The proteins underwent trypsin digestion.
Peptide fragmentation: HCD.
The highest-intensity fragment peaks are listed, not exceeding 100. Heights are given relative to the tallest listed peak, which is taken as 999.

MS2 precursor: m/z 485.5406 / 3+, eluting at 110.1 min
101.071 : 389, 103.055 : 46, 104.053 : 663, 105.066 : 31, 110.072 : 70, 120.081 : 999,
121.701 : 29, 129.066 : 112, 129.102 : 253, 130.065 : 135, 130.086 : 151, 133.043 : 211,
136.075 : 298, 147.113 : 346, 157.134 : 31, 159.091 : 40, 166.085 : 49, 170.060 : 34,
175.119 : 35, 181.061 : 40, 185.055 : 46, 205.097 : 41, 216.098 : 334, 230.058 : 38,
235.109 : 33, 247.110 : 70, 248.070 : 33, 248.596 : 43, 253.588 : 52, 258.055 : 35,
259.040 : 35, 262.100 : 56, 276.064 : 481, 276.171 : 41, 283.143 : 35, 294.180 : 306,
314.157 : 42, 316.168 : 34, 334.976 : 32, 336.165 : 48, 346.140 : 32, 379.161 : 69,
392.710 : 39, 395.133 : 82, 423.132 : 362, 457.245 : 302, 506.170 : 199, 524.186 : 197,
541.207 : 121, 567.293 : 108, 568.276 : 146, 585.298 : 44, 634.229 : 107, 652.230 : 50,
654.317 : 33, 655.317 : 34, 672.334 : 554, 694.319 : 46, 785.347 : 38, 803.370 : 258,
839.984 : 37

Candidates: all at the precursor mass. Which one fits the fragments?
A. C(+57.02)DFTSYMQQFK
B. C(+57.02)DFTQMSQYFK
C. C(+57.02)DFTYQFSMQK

B
Matching b and y ions: 5 for A, 10 for B and 4 for C.

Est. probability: 99%
Annotation: 147.113 (y1 +K) | 294.180 (y2 +F) | 457.245 (y3 +Y) | 585.298 (y4 +Q) | 672.334 (y5 +S) | 803.370 (y6 +M) | 276.064 (b2 +C(+57.02)D) | 423.132 (b3 +F) | 524.186 (b4 +T) | 652.230 (b5 +Q) | 129.102 (y1-H2O) | 130.086 (y1-NH3) | 276.171 (y2-H2O) | 567.293 (y4-H2O) | 568.276 (y4-NH3) | 654.317 (y5-H2O) | 655.317 (y5-NH3) | 258.055 (b2-H2O) | 506.170 (b4-H2O) | 634.229 (b5-H2O) | 133.043 (a1) | 248.070 (a2) | 395.133 (a3) | 216.098 (internal SQ) | 379.161 (internal SQY) | 101.071 (immonium Q) | 104.053 (immonium M) | 120.081 (immonium F) | 136.075 (immonium Y)